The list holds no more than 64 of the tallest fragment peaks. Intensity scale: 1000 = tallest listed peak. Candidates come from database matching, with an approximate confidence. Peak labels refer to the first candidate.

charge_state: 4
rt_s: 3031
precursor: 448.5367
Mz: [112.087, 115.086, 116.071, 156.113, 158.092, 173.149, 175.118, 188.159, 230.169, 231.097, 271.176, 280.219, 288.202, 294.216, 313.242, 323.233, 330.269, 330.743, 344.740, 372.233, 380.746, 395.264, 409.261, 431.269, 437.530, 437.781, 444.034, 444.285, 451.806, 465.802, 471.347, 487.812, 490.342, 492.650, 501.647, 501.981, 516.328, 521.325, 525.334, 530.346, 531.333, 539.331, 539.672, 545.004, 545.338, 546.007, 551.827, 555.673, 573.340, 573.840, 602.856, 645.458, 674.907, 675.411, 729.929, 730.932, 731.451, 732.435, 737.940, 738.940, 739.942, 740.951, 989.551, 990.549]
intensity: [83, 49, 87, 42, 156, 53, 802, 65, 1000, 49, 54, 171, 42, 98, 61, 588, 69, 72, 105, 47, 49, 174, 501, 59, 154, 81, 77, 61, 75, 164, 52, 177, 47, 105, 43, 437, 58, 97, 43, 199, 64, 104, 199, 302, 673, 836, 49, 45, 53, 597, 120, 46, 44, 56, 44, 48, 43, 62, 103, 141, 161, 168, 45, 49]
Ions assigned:
175.118,y1 +R
288.202,y2 +L
645.458,y3 +K[TMT6plex]
323.233,y3^2
380.746,y4^2 +D
431.269,y5^2 +T
487.812,y6^2 +I
602.856,y8^2 +TE
294.216,b1^2 +[TMT6plex]-K[TMT6plex]
344.740,b2^2 +T
409.261,b3^2 +E
465.802,b4^2 +I
516.328,b5^2 +T
573.840,b6^2 +D
501.981,b7^3 +K[TMT6plex]
539.672,b8^3 +L
158.092,y1-17
271.176,y2-17
372.233,y4-17^2
444.034,parent-18^4
444.285,parent-17^4
231.097,internal-TE
471.347,internal-K[TMT6plex]L
112.087,imm(R-17)
230.169,tag ion
Call: [TMT6plex]-K[TMT6plex]TEITDK[TMT6plex]LR
Match confidence: 0.99
Modified residues: a TMT 6/10/11-plex tag on the N-terminus, a TMT 6/10/11-plex tag on K1 and a TMT 6/10/11-plex tag on K7
Calculated monoisotopic mass: 1790.1234 Da
Precursor error: -3.2 ppm
Matched intensity: 54%
Bond coverage: 8 of 8
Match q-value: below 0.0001
Species: Mus musculus
Observed mass: 1790.118 Da
Stretches of unproven order: none

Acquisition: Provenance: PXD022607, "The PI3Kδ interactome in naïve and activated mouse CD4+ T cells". The sample was taken from Mus musculus. The sample: material: CD4+ T cell blasts; extract: streptavidin affinity purification; mixed: p110δ-AviTag vs control pull-down, unstimulated vs TCR-stimulated. Protein cleavage by trypsin. Instrument used: Q Exactive Plus. Fragmentation used: HCD.